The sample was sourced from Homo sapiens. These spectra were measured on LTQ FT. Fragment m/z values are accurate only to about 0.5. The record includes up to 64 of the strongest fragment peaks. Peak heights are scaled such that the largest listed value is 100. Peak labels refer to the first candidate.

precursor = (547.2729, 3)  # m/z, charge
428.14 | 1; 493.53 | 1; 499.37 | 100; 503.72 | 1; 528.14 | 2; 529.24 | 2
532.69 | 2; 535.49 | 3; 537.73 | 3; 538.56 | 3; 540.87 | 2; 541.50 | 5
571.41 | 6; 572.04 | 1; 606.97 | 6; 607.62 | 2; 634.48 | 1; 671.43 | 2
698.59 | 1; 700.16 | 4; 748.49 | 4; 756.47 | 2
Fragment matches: no assignments
Peptide call: unassigned